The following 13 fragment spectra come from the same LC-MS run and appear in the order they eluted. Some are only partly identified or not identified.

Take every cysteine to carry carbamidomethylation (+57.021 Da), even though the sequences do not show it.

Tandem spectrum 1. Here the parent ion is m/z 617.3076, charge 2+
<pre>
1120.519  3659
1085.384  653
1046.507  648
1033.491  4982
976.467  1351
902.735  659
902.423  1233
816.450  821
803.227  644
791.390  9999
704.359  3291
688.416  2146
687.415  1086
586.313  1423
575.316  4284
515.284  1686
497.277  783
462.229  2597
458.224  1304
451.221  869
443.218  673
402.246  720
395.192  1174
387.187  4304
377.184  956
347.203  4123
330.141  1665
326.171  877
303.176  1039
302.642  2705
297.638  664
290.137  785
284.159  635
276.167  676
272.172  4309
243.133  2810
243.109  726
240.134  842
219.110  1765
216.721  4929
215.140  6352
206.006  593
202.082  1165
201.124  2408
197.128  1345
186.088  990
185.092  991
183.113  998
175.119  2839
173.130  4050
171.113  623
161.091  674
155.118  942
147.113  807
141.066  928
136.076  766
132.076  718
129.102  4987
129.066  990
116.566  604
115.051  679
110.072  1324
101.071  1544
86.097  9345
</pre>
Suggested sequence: LSGGQSELDATR
Est. probability: 0.99
Modifications: none
Interpreted peaks: 175.12 (y1+), 276.17 (y2+), 347.20 (y3+), 462.23 (y4+), 575.32 (y5+), 704.36 (y6+), 791.39 (y7+), 976.47 (y9+), 1033.49 (y10+), 1120.52 (y11+), 201.12 (b2+), 902.42 (y8-NH3+), 451.22 (y8-H2O++), 183.11 (b2-H2O+), 240.13 (b3-H2O+), 173.13 (a2+), 115.05 (int. GG), 186.09 (int. GQ), 202.08 (int. SGG), 215.14 (int. EL-CO), 243.11 (int. GGQ), 243.13 (int. EL), 330.14 (int. SGGQ), 458.22 (int. QSEL), 86.10 (imm(L/I)), 101.07 (imm(Q))

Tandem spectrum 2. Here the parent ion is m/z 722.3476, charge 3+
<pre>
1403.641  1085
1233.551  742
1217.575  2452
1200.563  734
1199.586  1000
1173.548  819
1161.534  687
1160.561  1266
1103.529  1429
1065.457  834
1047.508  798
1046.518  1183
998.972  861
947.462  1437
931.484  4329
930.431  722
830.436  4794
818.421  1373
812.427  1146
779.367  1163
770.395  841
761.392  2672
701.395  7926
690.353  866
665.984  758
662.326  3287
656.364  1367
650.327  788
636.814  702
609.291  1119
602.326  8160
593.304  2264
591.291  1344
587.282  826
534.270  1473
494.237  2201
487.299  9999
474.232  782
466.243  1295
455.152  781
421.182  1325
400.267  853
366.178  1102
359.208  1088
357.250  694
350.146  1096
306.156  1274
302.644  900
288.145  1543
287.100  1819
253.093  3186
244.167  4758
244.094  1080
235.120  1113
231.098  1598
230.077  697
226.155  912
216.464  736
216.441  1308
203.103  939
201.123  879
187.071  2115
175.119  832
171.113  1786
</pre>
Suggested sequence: APHDLQVGEGGGDTEVDSRPK at M+1
Est. probability: 0.99
Modifications: none
Interpreted peaks: 244.17 (y2+), 400.27 (y3+), 487.30 (y4+), 602.33 (y5+), 701.40 (y6+), 830.44 (y7+), 931.48 (y8+), 466.24 (y8++), 1046.52 (y9+), 1103.53 (y10+), 1160.56 (y11+), 1217.58 (y12+), 609.29 (y12++), 1403.64 (y14+), 665.98 (y19+++), 306.16 (b3+), 421.18 (b4+), 534.27 (b5+), 662.33 (b6+), 761.39 (b7+), 818.42 (b8+), 947.46 (b9+), 474.23 (b9++), 1233.55 (b13+), 226.16 (y2-H2O+), 812.43 (y7-H2O+), 1200.56 (y12-NH3+), 288.15 (b3-H2O+), 930.43 (b9-NH3+), 494.24 (b10-NH3++), 187.07 (int. GE), 203.10 (int. TE-CO), 230.08 (int. GGD), 231.10 (int. TE), 235.12 (int. PH), 244.09 (int. GEG), 253.09 (int. HD), 287.10 (int. GGGD), 350.15 (int. PHD), 366.18 (int. HDL), 591.29 (int. PHDLQ), 690.35 (int. PHDLQV)

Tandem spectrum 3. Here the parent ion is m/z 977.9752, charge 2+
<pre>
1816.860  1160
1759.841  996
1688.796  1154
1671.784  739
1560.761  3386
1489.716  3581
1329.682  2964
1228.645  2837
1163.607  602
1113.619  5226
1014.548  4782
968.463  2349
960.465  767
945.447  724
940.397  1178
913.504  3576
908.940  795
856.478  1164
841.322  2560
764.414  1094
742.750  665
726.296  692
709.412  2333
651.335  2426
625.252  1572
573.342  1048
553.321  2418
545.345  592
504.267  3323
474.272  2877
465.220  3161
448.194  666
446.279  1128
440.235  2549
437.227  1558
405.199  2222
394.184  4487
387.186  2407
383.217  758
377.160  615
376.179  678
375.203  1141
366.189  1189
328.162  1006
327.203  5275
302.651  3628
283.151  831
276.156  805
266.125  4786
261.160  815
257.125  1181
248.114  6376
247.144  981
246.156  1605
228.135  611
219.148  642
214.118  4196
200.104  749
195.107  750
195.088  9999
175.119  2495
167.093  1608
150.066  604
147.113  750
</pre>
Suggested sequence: HGAQACTDVTGFGVLGHAR at M+1
Est. probability: 0.99
Modifications: only the fixed ones
Interpreted peaks: 175.12 (y1+), 246.16 (y2+), 383.22 (y3+), 440.24 (y4+), 553.32 (y5+), 709.41 (y7+), 856.48 (y8+), 913.50 (y9+), 1014.55 (y10+), 1113.62 (y11+), 1228.65 (y12+), 1329.68 (y13+), 1489.72 (y14+), 1560.76 (y15+), 1759.84 (y17+), 1816.86 (y18+), 908.94 (y18++), 195.09 (b2+), 266.13 (b3+), 394.18 (b4+), 465.22 (b5+), 625.25 (b6+), 726.30 (b7+), 841.32 (b8+), 940.40 (b9+), 366.19 (y3-NH3+), 1671.78 (y16-NH3+), 248.11 (b3-H2O+), 377.16 (b4-NH3+), 448.19 (b5-NH3+), 167.09 (a2+), 437.23 (a5+), 968.46 (precursor-H2O++), 200.10 (int. AQ), 257.13 (int. GAQ), 327.20 (int. GVLG), 328.16 (int. GAQA)

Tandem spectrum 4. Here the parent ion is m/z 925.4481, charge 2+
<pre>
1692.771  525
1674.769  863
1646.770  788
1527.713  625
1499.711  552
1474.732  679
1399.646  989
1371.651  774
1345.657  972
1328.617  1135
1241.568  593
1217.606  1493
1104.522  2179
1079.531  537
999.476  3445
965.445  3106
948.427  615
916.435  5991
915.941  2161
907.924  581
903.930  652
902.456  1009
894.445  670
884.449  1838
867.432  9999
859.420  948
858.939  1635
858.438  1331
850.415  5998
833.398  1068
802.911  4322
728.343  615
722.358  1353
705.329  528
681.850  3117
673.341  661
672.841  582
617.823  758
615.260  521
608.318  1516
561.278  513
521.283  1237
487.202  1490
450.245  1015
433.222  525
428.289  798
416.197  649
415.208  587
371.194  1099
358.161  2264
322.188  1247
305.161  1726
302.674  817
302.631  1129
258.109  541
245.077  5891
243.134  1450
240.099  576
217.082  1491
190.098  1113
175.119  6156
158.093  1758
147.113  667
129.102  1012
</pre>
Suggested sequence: DELEQLRDQNSAQFR at M+1
Est. probability: 0.99
Modifications: none
Interpreted peaks: 175.12 (y1+), 322.19 (y2+), 450.25 (y3+), 521.28 (y4+), 608.32 (y5+), 722.36 (y6+), 850.42 (y7+), 965.45 (y8+), 561.28 (y9++), 617.82 (y10++), 681.85 (y11++), 802.91 (y13++), 867.43 (y14++), 245.08 (b2+), 358.16 (b3+), 487.20 (b4+), 615.26 (b5+), 728.34 (b6+), 884.45 (b7+), 999.48 (b8+), 1241.57 (b10+), 1328.62 (b11+), 1399.65 (b12+), 1527.71 (b13+), 1674.77 (b14+), 158.09 (y1-NH3+), 305.16 (y2-NH3+), 433.22 (y3-NH3+), 705.33 (y6-NH3+), 833.40 (y7-NH3+), 948.43 (y8-NH3+), 1104.52 (y9-NH3+), 1217.61 (y10-NH3+), 1345.66 (y11-NH3+), 672.84 (y11-H2O++), 673.34 (y11-NH3++), 858.44 (y14-H2O++), 217.08 (a2+), 1371.65 (a12+), 1499.71 (a13+), 1646.77 (a14+), 915.94 (precursor-H2O++), 916.44 (precursor-NH3++), 240.10 (int. EQ-H2O), 243.13 (int. EL), 258.11 (int. EQ), 371.19 (int. LEQ), 858.94 (y14-H2O++ isotope)

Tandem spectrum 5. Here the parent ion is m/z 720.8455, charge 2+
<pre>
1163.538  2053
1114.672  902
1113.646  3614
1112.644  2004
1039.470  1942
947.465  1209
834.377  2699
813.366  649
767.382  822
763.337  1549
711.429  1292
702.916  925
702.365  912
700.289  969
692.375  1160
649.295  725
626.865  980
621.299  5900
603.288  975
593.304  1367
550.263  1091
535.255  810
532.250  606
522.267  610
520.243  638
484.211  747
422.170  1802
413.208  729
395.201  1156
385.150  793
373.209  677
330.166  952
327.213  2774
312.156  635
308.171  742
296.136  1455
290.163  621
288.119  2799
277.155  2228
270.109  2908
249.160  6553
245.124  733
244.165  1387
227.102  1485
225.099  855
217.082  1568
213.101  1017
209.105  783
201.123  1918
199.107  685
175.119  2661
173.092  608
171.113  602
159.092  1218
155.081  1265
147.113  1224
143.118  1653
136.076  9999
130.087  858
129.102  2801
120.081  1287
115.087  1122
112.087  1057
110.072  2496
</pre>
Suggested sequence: YLSEIANNLCDK at M+1
Est. probability: 0.99
Modifications: only the fixed ones
Interpreted peaks: 147.11 (y1+), 422.17 (y3+), 535.26 (y4+), 649.30 (y5+), 763.34 (y6+), 834.38 (y7+), 947.47 (y8+), 1163.54 (y10+), 277.16 (b2+), 129.10 (y1-H2O+), 130.09 (y1-NH3+), 249.16 (a2+), 312.16 (int. LSE-H2O), 330.17 (int. LSE), 136.08 (imm(Y))

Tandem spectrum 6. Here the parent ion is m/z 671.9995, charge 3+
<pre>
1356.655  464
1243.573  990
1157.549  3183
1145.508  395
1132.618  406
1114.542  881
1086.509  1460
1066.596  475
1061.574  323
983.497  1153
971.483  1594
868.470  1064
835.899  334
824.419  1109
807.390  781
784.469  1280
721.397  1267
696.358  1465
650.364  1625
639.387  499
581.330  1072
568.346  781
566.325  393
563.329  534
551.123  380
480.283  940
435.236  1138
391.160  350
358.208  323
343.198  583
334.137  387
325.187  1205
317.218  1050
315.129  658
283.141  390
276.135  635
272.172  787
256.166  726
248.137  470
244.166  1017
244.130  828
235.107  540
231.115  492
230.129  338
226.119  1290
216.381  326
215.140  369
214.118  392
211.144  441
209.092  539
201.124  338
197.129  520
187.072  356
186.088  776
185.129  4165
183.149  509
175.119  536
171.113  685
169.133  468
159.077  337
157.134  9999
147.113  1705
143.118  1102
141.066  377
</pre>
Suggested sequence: DKVNAEIEMDFASKYPR at M+1
Est. probability: 0.99
Modifications: none
Interpreted peaks: 175.12 (y1+), 272.17 (y2+), 435.24 (y3+), 563.33 (y4+), 650.36 (y5+), 721.40 (y6+), 868.47 (y7+), 983.50 (y8+), 1114.54 (y9+), 1243.57 (y10+), 1356.66 (y11+), 835.90 (y14++), 244.13 (b2+), 343.20 (b3+), 1145.51 (b10+), 226.12 (b2-H2O+), 325.19 (b3-H2O+), 315.13 (int. NAE), 334.14 (int. DFA)

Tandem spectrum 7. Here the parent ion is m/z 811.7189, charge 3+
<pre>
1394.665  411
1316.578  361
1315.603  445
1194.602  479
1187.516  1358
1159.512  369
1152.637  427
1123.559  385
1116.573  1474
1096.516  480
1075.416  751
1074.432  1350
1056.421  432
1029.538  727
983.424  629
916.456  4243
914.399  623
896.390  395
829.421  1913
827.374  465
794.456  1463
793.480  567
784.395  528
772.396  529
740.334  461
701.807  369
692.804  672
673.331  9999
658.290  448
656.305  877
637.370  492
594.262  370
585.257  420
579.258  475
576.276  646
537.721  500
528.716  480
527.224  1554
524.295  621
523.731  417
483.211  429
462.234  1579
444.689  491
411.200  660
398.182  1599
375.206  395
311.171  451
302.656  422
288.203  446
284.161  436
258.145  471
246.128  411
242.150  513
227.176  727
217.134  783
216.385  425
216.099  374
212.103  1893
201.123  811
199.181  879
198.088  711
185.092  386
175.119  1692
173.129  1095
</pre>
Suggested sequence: TGPFAEHSSCLQSLSGVPNWEK at M+2
Est. probability: 0.99
Modifications: only the fixed ones
Interpreted peaks: 462.23 (y3+), 576.28 (y4+), 673.33 (y5+), 772.40 (y6+), 829.42 (y7+), 916.46 (y8+), 1029.54 (y9+), 1116.57 (y10+), 740.33 (b7+), 827.37 (b8+), 914.40 (b9+), 1074.43 (b10+), 537.72 (b10++), 1187.52 (b11+), 594.26 (b11++), 658.29 (b12++), 701.81 (b13++), 258.15 (y2-H2O+), 656.31 (y5-NH3+), 896.39 (b9-H2O+), 1056.42 (b10-H2O+), 528.72 (b10-H2O++), 692.80 (b13-H2O++), 173.13 (int. SL-CO), 198.09 (int. QS-H2O), 201.12 (int. SL), 212.10 (int. PN), 216.10 (int. QS), 242.15 (int. LQ), 311.17 (int. VPN), 398.18 (int. PNW), 527.22 (int. PNWE)

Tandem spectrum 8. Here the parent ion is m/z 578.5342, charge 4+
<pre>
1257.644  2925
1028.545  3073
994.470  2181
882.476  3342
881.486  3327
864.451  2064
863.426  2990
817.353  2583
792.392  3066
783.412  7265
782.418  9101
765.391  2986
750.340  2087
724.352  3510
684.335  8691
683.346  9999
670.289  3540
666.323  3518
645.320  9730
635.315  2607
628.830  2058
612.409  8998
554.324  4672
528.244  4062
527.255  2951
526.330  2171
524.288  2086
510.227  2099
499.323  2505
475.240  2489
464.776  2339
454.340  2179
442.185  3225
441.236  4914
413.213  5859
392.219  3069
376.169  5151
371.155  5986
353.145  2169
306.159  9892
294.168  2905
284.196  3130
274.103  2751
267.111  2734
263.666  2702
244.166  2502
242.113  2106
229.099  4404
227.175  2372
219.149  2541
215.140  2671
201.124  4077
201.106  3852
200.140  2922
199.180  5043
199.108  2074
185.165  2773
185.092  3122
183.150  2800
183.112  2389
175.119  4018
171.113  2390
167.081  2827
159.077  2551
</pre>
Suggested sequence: KISSNDFAPGSEYDFKFMVK at M+1
Est. probability: 0.60
Interpreted peaks: 524.29 (y4+), 724.35 (y12++), 645.32 (b6+), 792.39 (b7+), 863.43 (b8+), 782.42 (y6-NH3+)

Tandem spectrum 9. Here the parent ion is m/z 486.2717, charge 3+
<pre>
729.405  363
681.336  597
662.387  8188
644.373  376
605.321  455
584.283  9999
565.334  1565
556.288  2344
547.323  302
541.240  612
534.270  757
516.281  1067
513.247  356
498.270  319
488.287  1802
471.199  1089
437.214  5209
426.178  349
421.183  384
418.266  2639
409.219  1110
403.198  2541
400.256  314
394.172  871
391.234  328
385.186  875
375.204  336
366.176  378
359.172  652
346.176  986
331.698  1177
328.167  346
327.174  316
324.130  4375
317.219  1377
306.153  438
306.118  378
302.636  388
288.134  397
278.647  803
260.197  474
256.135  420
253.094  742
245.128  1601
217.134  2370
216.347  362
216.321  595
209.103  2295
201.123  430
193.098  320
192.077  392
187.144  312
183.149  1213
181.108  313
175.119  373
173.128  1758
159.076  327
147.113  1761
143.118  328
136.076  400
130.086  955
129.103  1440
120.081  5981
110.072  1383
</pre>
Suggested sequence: AHDIFPIPFTGIK at M+1
Est. probability: 0.99
Modifications: none
Interpreted peaks: 147.11 (y1+), 260.20 (y2+), 317.22 (y3+), 418.27 (y4+), 565.33 (y5+), 662.39 (y6+), 331.70 (y6++), 209.10 (b2+), 324.13 (b3+), 437.21 (b4+), 584.28 (b5+), 681.34 (b6+), 129.10 (y1-H2O+), 130.09 (y1-NH3+), 400.26 (y4-H2O+), 201.12 (y4-NH3++), 547.32 (y5-H2O+), 644.37 (y6-H2O+), 306.12 (b3-H2O+), 181.11 (a2+), 409.22 (a4+), 556.29 (a5+), 159.08 (int. TG), 217.13 (int. FP-CO), 245.13 (int. FP), 253.09 (int. HD), 328.17 (int. PFT-H2O), 346.18 (int. PFT), 366.18 (int. HDI), 403.20 (int. PFTG), 513.25 (int. HDIF), 516.28 (int. PFTGI), 110.07 (imm(H)), 120.08 (imm(F))

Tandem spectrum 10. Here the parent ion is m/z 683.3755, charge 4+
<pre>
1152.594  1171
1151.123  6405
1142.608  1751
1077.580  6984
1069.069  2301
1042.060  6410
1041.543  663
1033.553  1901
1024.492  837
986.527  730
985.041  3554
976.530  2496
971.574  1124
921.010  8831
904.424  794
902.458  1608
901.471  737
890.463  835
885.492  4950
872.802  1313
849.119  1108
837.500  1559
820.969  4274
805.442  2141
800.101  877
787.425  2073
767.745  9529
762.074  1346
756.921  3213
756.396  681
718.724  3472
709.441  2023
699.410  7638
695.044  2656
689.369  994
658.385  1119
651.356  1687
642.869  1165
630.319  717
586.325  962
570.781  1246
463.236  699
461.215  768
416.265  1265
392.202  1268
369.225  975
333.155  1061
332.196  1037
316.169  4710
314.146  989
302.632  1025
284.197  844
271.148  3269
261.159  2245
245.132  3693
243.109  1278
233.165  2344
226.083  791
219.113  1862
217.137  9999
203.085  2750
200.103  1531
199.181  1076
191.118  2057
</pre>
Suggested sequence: IAMIFANQAEKDILLRDELEQLR at M+1
Est. probability: 0.99
Modifications: none
Interpreted peaks: 416.27 (y3+), 658.39 (y5+), 787.43 (y6+), 902.46 (y7+), 586.33 (y9++), 642.87 (y10++), 699.41 (y11++), 756.92 (y12++), 820.97 (y13++), 885.49 (y14++), 921.01 (y15++), 985.04 (y16++), 1042.06 (y17++), 695.04 (y17+++), 1077.58 (y18++), 718.72 (y18+++), 1151.12 (y19++), 767.75 (y19+++), 805.44 (y20+++), 849.12 (y21+++), 872.80 (y22+++), 316.17 (b3+), 1041.54 (y8-NH3+), 976.53 (y16-NH3++), 1033.55 (y17-NH3++), 1069.07 (y18-NH3++), 1142.61 (y19-NH3++), 191.12 (int. FA-CO), 200.10 (int. QA), 203.09 (int. AM), 217.14 (int. MI-CO), 219.11 (int. FA), 233.17 (int. IF-CO), 243.11 (int. NQ), 245.13 (int. MI), 261.16 (int. IF), 314.15 (int. ANQ), 332.20 (int. IFA), 333.16 (int. FAN), 392.20 (int. MIF), 461.22 (int. FANQ), 463.24 (int. AMIF)

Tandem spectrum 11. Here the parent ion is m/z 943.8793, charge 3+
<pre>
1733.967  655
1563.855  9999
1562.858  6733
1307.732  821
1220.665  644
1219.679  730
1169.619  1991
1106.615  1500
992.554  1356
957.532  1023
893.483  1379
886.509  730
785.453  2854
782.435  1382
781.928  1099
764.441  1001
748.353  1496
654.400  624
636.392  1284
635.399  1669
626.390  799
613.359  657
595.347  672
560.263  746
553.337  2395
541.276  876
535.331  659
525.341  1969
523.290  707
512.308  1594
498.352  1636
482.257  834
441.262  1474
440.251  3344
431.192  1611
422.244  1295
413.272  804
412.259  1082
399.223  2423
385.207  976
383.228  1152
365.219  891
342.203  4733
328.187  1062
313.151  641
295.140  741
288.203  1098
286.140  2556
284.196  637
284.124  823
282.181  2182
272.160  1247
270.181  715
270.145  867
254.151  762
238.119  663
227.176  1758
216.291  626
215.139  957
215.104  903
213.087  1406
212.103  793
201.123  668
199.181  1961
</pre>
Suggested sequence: LLDVAVTPALTGIPSATTLVEEHPLLR at M+3
Est. probability: 0.90
Modifications: none
Interpreted peaks: 288.20 (y2+), 635.40 (y5+), 764.44 (y6+), 893.48 (y7+), 992.55 (y8+), 1307.73 (y11+), 1562.86 (y14+), 781.93 (y14++), 227.18 (b2+), 342.20 (b3+), 512.31 (b5+), 199.18 (a2+), 254.15 (int. AVT-H2O), 270.15 (int. TPA), 270.18 (int. VAV), 272.16 (int. AVT), 282.18 (int. PAL), 286.14 (int. DVA), 328.19 (int. LDV), 383.23 (int. TPAL), 385.21 (int. DVAV), 399.22 (int. LDVA), 440.25 (int. PALTG), 553.34 (int. PALTGI), 782.44 (y14++ isotope), 1563.86 (y14+ isotope)

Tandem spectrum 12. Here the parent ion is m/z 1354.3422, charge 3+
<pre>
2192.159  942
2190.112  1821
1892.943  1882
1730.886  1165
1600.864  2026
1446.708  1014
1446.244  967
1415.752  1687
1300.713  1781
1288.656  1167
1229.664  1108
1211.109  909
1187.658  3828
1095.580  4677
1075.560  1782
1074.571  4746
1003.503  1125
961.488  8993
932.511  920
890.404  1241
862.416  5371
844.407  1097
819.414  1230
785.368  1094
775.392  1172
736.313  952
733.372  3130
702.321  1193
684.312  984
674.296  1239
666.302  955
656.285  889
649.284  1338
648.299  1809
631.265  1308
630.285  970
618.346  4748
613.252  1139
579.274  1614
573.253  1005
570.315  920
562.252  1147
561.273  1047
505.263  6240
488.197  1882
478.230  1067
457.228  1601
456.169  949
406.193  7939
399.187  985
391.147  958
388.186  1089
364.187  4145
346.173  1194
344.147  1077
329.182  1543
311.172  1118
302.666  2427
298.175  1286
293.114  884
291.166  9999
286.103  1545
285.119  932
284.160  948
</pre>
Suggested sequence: SYLNTSSTDSITLTGVDDPSIYEGKDILIVEDIVDSGK at M+1
Est. probability: 0.99
Modifications: none
Interpreted peaks: 291.17 (y3+), 406.19 (y4+), 505.26 (y5+), 618.35 (y6+), 733.37 (y7+), 862.42 (y8+), 961.49 (y9+), 1074.57 (y10+), 1187.66 (y11+), 1415.75 (y13+), 1600.86 (y15+), 1095.58 (y20++), 1288.66 (y24++), 1446.24 (y27++), 364.19 (b3+), 478.23 (b4+), 579.27 (b5+), 666.30 (b6+), 388.19 (y4-H2O+), 844.41 (y8-H2O+), 346.17 (b3-H2O+), 561.27 (b5-H2O+), 562.25 (b5-NH3+), 648.30 (b6-H2O+), 649.28 (b6-NH3+), 736.31 (b7-NH3+), 293.11 (int. YE), 298.18 (int. PSI), 311.17 (int. LNT-H2O), 329.18 (int. LNT), 344.15 (int. VED), 391.15 (int. SSTD), 457.23 (int. IVED)

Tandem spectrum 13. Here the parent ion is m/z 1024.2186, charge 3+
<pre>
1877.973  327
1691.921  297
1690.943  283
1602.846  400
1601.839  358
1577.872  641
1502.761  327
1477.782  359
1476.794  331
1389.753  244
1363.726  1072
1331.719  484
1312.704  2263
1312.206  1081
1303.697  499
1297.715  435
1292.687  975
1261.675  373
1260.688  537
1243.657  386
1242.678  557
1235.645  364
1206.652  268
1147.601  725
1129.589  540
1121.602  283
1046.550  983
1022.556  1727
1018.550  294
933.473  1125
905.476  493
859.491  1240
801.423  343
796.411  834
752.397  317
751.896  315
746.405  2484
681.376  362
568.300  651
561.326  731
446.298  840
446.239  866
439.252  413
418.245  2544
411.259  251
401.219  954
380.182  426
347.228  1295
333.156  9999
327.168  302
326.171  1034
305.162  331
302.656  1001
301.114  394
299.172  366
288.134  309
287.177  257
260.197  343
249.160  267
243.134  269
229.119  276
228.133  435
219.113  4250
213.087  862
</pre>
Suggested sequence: FANIPDLLELDHLTIAGNVYIGQDVSLK at M+2
Est. probability: 0.99
Modifications: none
Interpreted peaks: 260.20 (y2+), 347.23 (y3+), 446.30 (y4+), 561.33 (y5+), 746.41 (y7+), 859.49 (y8+), 1022.56 (y9+), 1292.69 (y12+), 1363.73 (y13+), 1690.94 (y16+), 1312.21 (y24++), 219.11 (b2+), 333.16 (b3+), 446.24 (b4+), 1303.70 (y24-NH3++), 305.16 (a3+), 418.25 (a4+), 213.09 (int. PD), 228.13 (int. NI), 229.12 (int. DL), 243.13 (int. LE), 299.17 (int. ANI), 301.11 (int. GQD), 326.17 (int. IPD), 568.30 (int. PDLLE), 1312.70 (y24++ isotope)

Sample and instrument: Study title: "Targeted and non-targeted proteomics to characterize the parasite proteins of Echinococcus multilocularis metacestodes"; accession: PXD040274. The analysed material came from Echinococcus multilocularis. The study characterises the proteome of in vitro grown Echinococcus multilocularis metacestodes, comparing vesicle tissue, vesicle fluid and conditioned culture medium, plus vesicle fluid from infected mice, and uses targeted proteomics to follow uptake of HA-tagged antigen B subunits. Sample conditions: material: metacestode vesicle tissue; method: nanoLC C18, Q Exactive, data-dependent label-free. Proteins were proteolysed with trypsin. Peptides were fragmented with HCD.